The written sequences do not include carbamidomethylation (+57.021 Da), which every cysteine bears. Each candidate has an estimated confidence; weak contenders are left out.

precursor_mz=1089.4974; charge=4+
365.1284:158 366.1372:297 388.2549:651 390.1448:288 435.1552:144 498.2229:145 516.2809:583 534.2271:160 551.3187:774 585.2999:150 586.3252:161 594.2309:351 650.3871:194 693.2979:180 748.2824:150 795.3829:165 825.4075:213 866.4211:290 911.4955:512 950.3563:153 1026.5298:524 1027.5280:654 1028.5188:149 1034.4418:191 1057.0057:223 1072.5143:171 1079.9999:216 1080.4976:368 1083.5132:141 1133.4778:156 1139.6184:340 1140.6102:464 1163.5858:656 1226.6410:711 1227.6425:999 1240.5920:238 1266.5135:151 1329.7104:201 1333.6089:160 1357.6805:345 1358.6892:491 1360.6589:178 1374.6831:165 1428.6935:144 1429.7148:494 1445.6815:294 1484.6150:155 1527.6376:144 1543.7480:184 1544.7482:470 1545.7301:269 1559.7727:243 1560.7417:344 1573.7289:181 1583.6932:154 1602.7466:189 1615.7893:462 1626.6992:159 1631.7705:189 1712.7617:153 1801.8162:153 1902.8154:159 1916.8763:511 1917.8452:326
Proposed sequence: no confident match
Neutral mass: 4353.960 Da

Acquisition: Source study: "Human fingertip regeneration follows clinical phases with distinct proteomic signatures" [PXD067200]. Species of origin: Homo sapiens. The sample: material: wound fluid; clinical group: fingertip amputation wound; treatment: silicone finger cap. enzyme=trypsin. MS instrument: Q Exactive HF.